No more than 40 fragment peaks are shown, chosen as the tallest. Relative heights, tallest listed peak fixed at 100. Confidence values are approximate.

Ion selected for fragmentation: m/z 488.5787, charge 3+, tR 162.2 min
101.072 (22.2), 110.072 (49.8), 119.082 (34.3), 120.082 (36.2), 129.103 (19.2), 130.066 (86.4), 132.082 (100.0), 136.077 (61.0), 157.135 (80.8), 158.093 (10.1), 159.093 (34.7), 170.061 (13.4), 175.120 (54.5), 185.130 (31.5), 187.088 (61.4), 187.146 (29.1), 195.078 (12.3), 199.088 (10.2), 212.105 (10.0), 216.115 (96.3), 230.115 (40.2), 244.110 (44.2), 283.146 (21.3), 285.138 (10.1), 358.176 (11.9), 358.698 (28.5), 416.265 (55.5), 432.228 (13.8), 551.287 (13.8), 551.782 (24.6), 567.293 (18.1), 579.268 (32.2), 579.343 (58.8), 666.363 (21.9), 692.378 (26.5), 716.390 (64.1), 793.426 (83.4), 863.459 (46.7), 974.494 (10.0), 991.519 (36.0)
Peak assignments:
175.12,y1
416.27,y4
716.39,y6
358.70,y6(2+)
863.46,y7
991.52,y8
244.11,b2
158.09,y1-NH3
974.49,y8-NH3
551.78,y9-NH3(2+)
216.12,a2
157.14,int AI-CO
185.13,int AI
212.11,int TQ-H2O
230.12,int TQ
285.14,int FH
358.18,int TQQ
101.07,Imm-Q
110.07,Imm-H
120.08,Imm-F
136.08,Imm-Y
159.09,Imm-W
Top candidate: GWTQQFHYGAIR
Reliability: firm, 99%
Calculated mass: 1462.7106 Da
Neutral mass: 1462.714 Da

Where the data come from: Re-analysis of ten public label-free fecal metaproteomics datasets from healthy adults across several countries, aiming to define core and variable gut microbial functions and taxon contributions to metabolic pathways. Results are rank-based or averaged across datasets because preparation and analytical methods differ. Sample details: organism: human gut metagenome; material: feces; clinical group: healthy. The proteins underwent trypsin digestion. Spectra from orbitrap, fragmentation method HCD.